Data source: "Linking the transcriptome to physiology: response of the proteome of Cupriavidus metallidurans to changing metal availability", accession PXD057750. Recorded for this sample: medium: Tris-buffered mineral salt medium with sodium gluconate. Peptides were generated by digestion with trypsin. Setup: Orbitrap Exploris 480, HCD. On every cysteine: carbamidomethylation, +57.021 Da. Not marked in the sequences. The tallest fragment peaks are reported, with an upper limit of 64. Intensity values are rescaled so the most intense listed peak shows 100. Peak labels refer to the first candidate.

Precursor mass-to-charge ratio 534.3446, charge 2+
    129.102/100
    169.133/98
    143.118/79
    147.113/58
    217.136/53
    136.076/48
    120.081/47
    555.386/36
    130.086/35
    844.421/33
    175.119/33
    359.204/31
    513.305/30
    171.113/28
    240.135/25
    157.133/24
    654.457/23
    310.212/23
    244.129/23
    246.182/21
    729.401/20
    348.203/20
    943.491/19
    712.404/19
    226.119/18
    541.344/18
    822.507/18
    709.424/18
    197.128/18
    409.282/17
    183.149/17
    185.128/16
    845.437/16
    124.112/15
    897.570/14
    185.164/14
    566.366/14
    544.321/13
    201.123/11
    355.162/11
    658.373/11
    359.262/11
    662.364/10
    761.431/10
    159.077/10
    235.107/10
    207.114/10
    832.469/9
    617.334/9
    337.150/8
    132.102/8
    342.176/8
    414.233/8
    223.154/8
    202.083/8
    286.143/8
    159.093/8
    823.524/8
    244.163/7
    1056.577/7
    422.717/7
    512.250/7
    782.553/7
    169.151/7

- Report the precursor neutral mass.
  1066.675 Da [(m/z − 1.00728) × 2].

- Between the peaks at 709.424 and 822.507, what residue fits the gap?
  Difference 113.083, in line with leucine or isoleucine (L/I) (residue mass 113.084).

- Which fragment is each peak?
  [(129.102, "y1-18"), (143.118, "a2"), (147.113, "y1"), (555.386, "y5"), (130.086, "y1-17"), (513.305, "b5"), (171.113, "b2"), (654.457, "y6"), (310.212, "internal PVL"), (246.182, "y2"), (822.507, "b8"), (709.424, "b7"), (409.282, "internal VPVL"), (897.570, "y8"), (359.262, "y3"), (414.233, "b4"), (286.143, "b3"), (782.553, "y7")]

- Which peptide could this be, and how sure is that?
  GLDKVPVLVK (0.99)

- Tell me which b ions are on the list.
  b2, b3, b4, b5, b7 and b8.